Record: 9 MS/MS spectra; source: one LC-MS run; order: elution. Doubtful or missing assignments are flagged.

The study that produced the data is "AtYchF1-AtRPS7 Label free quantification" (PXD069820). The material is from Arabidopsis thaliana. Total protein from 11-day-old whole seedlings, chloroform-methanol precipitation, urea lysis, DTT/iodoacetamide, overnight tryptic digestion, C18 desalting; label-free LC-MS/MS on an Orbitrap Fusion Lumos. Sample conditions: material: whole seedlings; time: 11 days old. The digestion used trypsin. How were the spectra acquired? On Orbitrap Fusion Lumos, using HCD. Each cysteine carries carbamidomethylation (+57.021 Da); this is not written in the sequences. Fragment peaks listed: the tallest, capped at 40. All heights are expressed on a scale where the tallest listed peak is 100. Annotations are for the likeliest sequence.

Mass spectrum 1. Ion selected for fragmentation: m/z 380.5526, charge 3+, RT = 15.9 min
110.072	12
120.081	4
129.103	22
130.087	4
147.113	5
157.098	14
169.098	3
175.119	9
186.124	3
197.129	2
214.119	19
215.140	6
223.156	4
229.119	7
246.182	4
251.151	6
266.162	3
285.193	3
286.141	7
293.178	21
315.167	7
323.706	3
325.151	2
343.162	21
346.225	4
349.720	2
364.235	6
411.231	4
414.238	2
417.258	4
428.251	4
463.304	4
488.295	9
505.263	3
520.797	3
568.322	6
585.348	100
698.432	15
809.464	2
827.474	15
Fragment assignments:
imm H 110.072
y1-H2O 129.103
y1-NH3 130.087
y1 147.113
a2 223.156
y2 246.182
b2 251.151
b3-H2O 346.225
b3 364.235
b4 463.304
y5 505.263
Top candidate: HIIVATGSDVK
Reliability: 0.90
Error: +1.2 ppm

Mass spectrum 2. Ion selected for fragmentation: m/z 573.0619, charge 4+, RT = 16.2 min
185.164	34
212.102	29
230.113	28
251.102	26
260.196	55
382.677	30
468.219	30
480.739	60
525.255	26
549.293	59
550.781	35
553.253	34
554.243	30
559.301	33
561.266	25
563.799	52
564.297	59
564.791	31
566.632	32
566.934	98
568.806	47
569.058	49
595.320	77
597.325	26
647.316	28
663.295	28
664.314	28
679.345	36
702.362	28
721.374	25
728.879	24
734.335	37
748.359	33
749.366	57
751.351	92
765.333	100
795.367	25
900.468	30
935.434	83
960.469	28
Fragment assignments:
y10^2 549.293
p-NH3^4 568.806
p-NH3^4 13C 569.058
y5 595.320
Top candidate: KFSKPYVDQVATTTKPHVDK
Reliability: 0.60

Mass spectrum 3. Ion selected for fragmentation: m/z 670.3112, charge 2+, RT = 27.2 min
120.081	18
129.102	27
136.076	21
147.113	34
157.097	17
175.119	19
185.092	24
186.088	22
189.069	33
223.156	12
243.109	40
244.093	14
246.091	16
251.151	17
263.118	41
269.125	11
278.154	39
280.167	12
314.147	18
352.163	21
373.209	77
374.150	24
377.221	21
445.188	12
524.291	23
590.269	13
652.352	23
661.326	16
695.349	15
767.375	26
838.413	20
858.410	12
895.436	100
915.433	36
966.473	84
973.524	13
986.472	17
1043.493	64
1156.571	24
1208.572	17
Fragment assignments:
imm F 120.081
y1-H2O 129.102
y1 147.113
int GQ 186.088
b2 189.069
int GGQ 243.109
int DQ 244.093
b3 246.091
y2 278.154
int GGQA 314.147
b4 374.150
y3 377.221
b5 445.188
y4 524.291
y5 652.352
y6 767.375
y7 838.413
y8 895.436
y9 966.473
y12 1208.572
Top candidate: MGGQAGADQFVMK
Reliability: 0.99
Error: +1.3 ppm
Probably mixed in: SPLGAGYSYGVNR/2 at m/z 670.84, with y1 175.119, b2 185.092, y6 695.349, y7 858.410, y8 915.433, y9 986.472, y10 1043.493, y11 1156.571

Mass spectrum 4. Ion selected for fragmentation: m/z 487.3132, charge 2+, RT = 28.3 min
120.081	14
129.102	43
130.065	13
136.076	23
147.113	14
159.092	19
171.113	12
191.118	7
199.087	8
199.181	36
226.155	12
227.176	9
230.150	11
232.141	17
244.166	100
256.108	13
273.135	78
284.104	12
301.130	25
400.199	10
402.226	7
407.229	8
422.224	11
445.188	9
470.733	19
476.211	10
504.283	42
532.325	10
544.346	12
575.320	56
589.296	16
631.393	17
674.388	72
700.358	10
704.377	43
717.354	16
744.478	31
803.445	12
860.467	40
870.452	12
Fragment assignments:
imm F 120.081
b2 230.150
y4 532.325
y5 631.393
y6 744.478
Top candidate: TKLVIFPR
Reliability: 0.90
Error: -0.2 ppm
Probably mixed in: LGVCANVLK/2 at m/z 487.28, with y1 147.113, b2 171.113, y5 544.346, y6 704.377, y7 803.445, y8 860.467

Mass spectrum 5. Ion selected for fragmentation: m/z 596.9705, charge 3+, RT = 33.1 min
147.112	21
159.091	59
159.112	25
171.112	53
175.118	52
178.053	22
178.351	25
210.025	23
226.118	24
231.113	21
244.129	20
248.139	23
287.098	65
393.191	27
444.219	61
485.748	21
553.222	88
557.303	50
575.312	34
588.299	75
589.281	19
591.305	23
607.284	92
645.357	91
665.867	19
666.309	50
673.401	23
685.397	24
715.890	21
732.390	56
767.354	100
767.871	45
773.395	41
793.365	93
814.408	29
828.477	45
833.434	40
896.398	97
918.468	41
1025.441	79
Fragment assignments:
y1 175.118
b2-H2O 226.118
b2 244.129
y8^2 485.748
p-NH3^3 591.305
y6 673.401
y12^2 715.890
y13^2 773.395
y7 833.434
Top candidate: DKDTLVFHCALSQVR
Reliability: 0.90
Error: -5.1 ppm

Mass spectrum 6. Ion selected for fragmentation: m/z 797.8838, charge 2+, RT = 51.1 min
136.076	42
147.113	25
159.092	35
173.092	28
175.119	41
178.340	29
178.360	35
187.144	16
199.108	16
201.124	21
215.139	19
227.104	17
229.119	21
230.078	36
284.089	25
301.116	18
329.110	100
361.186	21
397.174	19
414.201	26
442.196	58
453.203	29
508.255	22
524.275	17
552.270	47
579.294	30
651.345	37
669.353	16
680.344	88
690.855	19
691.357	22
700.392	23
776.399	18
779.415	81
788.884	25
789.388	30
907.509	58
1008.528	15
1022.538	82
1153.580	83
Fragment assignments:
int TA 173.092
y1 175.119
int VT 201.124
int DN 230.078
a3 301.116
b3 329.110
y3 361.186
a4 414.201
b4 442.196
y4 508.255
y5 579.294
y6 680.344
y12^2 690.855
y12^2 13C 691.357
y7 779.415
p-H2O^2 788.884
p-H2O^2 13C 789.388
y8 907.509
y9 1022.538
y10 1153.580
Top candidate: (+42.01)-GDNLMDKVTAFGER
Reliability: 0.99
Error: +4.6 ppm

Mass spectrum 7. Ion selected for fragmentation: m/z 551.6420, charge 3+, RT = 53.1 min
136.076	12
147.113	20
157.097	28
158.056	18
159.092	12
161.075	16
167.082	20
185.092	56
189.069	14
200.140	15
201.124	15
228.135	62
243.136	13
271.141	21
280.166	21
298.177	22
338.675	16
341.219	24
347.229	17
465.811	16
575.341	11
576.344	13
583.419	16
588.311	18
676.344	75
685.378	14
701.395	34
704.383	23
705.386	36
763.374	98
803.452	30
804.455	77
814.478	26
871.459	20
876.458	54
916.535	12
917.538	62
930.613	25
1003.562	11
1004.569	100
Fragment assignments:
imm Y 136.076
y1 147.113
a2 161.075
b2 189.069
y8^2 465.811
y5 583.419
y8 930.613
Top candidate: GMLEEYPLHPLLLK
Reliability: 0.90
Error: +2.1 ppm

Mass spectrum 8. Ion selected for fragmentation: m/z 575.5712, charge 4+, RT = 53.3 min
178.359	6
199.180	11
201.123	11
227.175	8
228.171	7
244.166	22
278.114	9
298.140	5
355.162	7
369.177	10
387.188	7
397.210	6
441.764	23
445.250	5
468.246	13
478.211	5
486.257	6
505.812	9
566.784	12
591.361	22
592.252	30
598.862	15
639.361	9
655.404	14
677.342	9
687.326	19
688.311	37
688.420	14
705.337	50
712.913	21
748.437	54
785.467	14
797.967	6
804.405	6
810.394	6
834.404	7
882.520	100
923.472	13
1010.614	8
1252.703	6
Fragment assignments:
int LS 201.123
int VK 228.171
y2 244.166
int YN 278.114
int ADLS 387.188
y8^2 441.764
b3 478.211
y9^2 505.812
y5 591.361
b4 592.252
y11^2 598.862
int PPPPLH 639.361
y12^2 655.404
a5 677.342
b5-H2O 687.326
b5-NH3 688.311
y6 688.420
b5 705.337
y13^2 712.913
y14^2 748.437
y7 785.467
y15^2 797.967
b6 804.405
y8 882.520
y9 1010.614
Top candidate: QWYNLVADLSVKPPPPLHPK
Reliability: 0.99
Error: +1.4 ppm

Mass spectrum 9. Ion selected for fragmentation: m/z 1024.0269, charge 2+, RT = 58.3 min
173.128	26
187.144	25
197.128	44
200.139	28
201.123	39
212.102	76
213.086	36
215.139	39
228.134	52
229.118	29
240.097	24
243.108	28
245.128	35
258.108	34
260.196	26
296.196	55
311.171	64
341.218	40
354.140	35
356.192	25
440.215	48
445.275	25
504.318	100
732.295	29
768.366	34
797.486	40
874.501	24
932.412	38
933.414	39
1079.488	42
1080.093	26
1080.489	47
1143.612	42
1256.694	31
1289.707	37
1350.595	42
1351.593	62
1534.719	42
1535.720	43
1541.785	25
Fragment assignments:
y4 445.275
y8 797.486
y11 1143.612
y12 1256.694
Top candidate: GLFESDAALTMNPAALAQVK
Reliability: 0.60